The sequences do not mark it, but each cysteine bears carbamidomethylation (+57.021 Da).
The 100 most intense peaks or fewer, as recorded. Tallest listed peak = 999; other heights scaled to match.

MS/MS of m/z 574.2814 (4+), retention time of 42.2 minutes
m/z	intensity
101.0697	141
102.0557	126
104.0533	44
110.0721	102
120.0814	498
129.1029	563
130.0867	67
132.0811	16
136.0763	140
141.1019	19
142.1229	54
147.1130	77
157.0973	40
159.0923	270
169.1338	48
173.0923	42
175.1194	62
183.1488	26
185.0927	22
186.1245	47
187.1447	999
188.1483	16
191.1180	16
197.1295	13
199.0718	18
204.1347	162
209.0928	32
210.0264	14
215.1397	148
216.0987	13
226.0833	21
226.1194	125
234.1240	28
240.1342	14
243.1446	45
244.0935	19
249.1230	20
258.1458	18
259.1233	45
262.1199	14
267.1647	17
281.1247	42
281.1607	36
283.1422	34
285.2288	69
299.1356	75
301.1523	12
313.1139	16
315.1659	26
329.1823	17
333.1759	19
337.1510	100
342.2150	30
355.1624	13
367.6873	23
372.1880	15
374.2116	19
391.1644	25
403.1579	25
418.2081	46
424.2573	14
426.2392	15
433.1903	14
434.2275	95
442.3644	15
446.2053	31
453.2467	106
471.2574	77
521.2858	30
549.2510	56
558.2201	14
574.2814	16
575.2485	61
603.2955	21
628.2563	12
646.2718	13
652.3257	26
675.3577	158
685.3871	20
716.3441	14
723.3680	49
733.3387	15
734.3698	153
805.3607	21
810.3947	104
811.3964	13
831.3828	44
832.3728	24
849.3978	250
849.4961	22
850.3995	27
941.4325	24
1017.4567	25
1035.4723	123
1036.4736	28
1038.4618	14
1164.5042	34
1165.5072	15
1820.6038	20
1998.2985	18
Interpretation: TLENKVPSNFEWN[Deamidated]GKDTEGK 0.99
Modified residues: deamidation on N13 | Calculated mass: 2293.0863 Da | Bonds covered: 11 of 19 | Residues the ladder does not order: T1-L2, E3-V6, P7-F10, G14-K15
Peak assignments: 102.0557: Imm-E, 120.0814: Imm-F, 129.1029: y1-H2O, 130.0867: y1-NH3, 147.1130: y1, 157.0973: internal-PS-CO, 159.0923: Imm-W, 185.0927: internal-PS, 186.1245: y2-H2O, 187.1447: a2, 188.1483: a2 13C, 197.1295: b2-H2O, 204.1347: y2, 215.1397: b2, 216.0987: internal-EN-CO, 226.0833: internal-EN-H2O, 234.1240: internal-NF-CO, 243.1446: internal-NK, 244.0935: internal-EN, 262.1199: internal-NF, 281.1247: internal-PSN-H2O, 299.1356: internal-PSN, 301.1523: internal-N[Deamidated]GK, 315.1659: y3-H2O, 333.1759: y3, 342.2150: internal-NKV, 367.6873: y7^2+, 372.1880: internal-ENK, 391.1644: internal-NFE, 426.2392: b8-H2O^2+, 434.2275: y4, 446.2053: internal-PSNF, 471.2574: internal-ENKV, 549.2510: y5, 574.2814: precursor^4+, 575.2485: internal-PSNFE, 685.3871: b6, 723.3680: b12^2+, 734.3698: y7, 805.3607: y14^2+, 831.3828: y8-H2O, 832.3728: y8-NH3, 849.3978: y8, 850.3995: y8 13C, 1017.4567: y9-H2O, 1035.4723: y9, 1036.4736: y9 13C, 1164.5042: y10, 1165.5072: y10 13C

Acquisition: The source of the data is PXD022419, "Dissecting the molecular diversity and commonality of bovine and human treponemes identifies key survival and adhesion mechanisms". Enzyme: trypsin. These spectra were measured on Q Exactive.